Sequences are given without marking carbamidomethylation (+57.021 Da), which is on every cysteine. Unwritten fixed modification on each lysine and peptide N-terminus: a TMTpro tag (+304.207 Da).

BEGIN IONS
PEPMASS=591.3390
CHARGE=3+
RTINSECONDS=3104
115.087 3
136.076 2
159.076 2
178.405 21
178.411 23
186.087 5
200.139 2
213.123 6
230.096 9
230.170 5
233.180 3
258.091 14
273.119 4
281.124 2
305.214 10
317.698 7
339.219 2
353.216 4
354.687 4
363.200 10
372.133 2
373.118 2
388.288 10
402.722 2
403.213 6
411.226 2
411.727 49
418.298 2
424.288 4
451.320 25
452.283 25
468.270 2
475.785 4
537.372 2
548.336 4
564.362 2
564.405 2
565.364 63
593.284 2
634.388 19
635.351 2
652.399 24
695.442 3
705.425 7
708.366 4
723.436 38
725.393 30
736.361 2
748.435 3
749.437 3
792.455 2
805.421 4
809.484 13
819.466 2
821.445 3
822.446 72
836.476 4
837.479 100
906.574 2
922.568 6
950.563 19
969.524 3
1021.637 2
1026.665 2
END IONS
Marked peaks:
451.320,y1 +K
725.393,y3 +CN
363.200,y3^2
822.446,y4 +P
411.727,y4^2
468.270,y5^2 +L
452.283,b1 +F
565.364,b2 +I
652.399,b3 +S
723.436,b4 +A
837.479,b5 +N
950.563,b6 +L
548.336,y2-17
708.366,y3-17
354.687,y3-17^2
805.421,y4-17
403.213,y4-17^2
634.388,b3-18
705.425,b4-18
819.466,b5-18
424.288,a1
537.372,a2
695.442,a4
809.484,a5
922.568,a6
159.076,internal SA
186.087,internal AN
230.096,internal PC-28
258.091,internal PC
273.119,internal SAN
372.133,internal PCN
305.214,tag ion
Candidate sequences:
#1 FISANLPCNK: 99%
Theoretical neutral mass: 1770.9948 Da | Matched intensity: 81% | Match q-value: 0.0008 | Measured neutral mass: 1770.995 Da | Order taken from the database: C8-N9

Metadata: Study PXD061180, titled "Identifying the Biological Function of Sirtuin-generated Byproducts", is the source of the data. The sample is from Homo sapiens. Recorded for this sample: strain: HCT116; material: cell lysate; extract: soluble fraction after 48-58 °C heat gradient; multiplexed treatments: water control, O-acetyl-ADP-ribose, ADP-ribose, nicotinamide, NAD, AMP (1 mM each). Proteolysis: trypsin. Run on Orbitrap Fusion Lumos, fragmented with HCD.